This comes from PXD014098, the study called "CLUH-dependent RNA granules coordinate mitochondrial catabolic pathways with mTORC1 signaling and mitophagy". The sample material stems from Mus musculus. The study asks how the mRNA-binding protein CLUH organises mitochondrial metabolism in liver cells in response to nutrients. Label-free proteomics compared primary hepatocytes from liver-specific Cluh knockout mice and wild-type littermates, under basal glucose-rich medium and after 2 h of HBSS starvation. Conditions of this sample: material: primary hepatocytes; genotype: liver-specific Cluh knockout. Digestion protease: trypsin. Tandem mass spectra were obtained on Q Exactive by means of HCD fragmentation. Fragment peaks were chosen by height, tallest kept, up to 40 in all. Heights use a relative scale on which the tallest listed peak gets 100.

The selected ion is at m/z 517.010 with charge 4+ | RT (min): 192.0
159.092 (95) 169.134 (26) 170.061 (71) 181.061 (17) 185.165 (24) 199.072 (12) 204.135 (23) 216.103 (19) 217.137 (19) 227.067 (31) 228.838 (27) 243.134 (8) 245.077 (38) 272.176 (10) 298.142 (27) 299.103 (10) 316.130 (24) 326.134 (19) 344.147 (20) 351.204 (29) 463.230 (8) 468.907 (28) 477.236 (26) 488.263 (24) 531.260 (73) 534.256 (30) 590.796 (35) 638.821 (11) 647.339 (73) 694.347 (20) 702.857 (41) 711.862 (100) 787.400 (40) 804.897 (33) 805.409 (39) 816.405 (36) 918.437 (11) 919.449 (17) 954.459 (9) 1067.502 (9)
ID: EDVIWELLNHAQEHFGK
Confidence: 0.99
Formula: C94H137N25O28
Calculated monoisotopic mass: 2064.0065 Da
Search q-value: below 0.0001
Order not shown by the fragments: E1-D2, A11-E13, G16-K17
Assignments:
204.135	y2
351.204	y3
488.263	y4
816.405	y7
477.236	y8^2+
1067.502	y9
534.256	y9^2+
590.796	y10^2+
647.339	y11^2+
711.862	y12^2+
804.897	y13^2+
245.077	b2
344.147	b3
638.821	y11-17^2+
702.857	y12-18^2+
227.067	b2-18
326.134	b3-18
243.134	int(EL)
316.130	int(WE)
159.092	imm W